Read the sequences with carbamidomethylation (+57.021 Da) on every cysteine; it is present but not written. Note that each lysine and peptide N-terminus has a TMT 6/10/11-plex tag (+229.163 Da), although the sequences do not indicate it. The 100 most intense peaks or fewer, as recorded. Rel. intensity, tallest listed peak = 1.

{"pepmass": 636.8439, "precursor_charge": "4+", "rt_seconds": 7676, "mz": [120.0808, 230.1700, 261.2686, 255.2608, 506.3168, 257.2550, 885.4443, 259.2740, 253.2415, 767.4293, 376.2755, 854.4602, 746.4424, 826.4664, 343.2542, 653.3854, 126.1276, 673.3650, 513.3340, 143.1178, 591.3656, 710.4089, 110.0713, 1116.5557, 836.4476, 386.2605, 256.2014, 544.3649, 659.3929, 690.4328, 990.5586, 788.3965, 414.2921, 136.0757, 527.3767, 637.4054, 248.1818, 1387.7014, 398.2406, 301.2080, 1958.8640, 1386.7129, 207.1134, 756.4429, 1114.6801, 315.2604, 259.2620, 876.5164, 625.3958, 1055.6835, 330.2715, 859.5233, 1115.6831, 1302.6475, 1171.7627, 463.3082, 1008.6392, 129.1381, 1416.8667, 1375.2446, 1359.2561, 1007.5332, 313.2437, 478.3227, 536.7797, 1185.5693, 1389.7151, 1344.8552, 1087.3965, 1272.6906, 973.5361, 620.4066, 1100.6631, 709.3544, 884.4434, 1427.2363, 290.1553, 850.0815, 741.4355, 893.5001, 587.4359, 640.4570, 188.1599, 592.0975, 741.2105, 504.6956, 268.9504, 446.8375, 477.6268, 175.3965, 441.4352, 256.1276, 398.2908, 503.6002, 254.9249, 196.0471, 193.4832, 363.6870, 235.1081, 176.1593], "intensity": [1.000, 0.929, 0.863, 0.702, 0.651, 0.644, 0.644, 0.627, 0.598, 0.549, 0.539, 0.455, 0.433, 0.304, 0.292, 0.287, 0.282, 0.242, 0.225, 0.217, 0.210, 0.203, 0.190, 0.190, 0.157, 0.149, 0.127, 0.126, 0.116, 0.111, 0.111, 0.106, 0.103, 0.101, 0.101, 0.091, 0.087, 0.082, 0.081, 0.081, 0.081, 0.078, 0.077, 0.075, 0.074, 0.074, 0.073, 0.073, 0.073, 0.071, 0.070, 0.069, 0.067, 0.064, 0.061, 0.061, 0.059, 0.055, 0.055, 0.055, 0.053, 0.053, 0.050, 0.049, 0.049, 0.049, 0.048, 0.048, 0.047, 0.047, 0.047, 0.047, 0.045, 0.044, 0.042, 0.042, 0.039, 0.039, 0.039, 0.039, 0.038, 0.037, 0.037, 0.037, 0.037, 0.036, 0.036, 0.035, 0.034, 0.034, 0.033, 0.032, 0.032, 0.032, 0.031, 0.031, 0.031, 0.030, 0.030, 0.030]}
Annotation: 376.2755 (y1); 513.3340 (y2); 673.3650 (y3); 788.3965 (y4); 885.4443 (y5); 343.2542 (b1); 506.3168 (b2); 653.3854 (b3); 710.4089 (b4); 767.4293 (b5); 854.4602 (b6); 1116.5557 (b8); 1302.6475 (b10); 836.4476 (b6-H2O); 1185.5693 (b9-H2O); 315.2604 (a1); 478.3227 (a2); 625.3958 (a3); 826.4664 (a6); 544.3649 (internal-SVK); 659.3929 (internal-DSVK); 110.0713 (imm H); 120.0808 (imm F); 136.0757 (imm Y); 230.1700 (whole tag); 126.1276 (tag reporter); 129.1381 (tag reporter)
Leading candidate: LYFGGSFDSVKPDCHK - 0.99
Theoretical neutral mass: 2543.3451 Da
Error: +0.5 ppm
Explained intensity: 50%
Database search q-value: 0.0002
Taxon: Mytilus galloprovincialis
Order taken from the database: F7-D8, S9-V10

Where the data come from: The sample was obtained from Mytilus galloprovincialis. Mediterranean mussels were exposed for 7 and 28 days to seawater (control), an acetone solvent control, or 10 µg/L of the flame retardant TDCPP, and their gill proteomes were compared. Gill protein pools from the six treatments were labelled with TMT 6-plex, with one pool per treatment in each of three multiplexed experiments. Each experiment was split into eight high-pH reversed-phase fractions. The sample: run type: fraction series; material: gills; mixed conditions: control, solvent control (acetone) and TDCPP 10 µg/L at 7 and 28 days; extract: high pH reversed-phase peptide fraction; fraction: fraction 7. enzyme=trypsin. Measured on LTQ Orbitrap Elite.